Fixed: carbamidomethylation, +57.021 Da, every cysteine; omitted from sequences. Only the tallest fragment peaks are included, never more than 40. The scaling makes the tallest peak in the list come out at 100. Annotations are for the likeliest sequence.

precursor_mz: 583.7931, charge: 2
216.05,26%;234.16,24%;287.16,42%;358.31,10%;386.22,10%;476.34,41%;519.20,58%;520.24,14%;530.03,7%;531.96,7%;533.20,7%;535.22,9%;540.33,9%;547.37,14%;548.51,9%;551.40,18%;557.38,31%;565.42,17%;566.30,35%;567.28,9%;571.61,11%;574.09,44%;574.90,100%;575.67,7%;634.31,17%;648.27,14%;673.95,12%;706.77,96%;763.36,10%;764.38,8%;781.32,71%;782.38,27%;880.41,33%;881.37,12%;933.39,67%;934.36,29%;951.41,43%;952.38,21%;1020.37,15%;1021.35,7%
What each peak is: 234.16 is y2+; 519.20 is y4+; 634.31 is y5+; 781.32 is y6+; 880.41 is y7+; 951.41 is y8+; 476.34 is y8++; 540.33 is y9++; 216.05 is b2+; 287.16 is b3+; 386.22 is b4+; 533.20 is b5+; 648.27 is b6+; 933.39 is b8+; 1020.37 is b9+; 763.36 is y6-H2O+; 574.90 is prec-H2O++; 520.24 is y4+ isotope; 782.38 is y6+ isotope; 881.37 is y7+ isotope; 934.36 is b8+ isotope; 952.38 is y8+ isotope; 1021.35 is b9+ isotope
Peptide: SQAVFDRESK
How sure: very high, 99%
Formula: C49H79N15O18; Calculated monoisotopic mass: 1165.5728 Da; Precursor error: -0.9 ppm; Order taken from the database: R7-E8

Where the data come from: The sample analysed here came from Magallana gigas. Conditions of this sample: material: gill mitochondria; extract: phosphoprotein-enriched mitochondrial proteins. The protein sample was treated with trypsin for digestion. Fragments were measured at unit resolution, so match them within 0.5 m/z.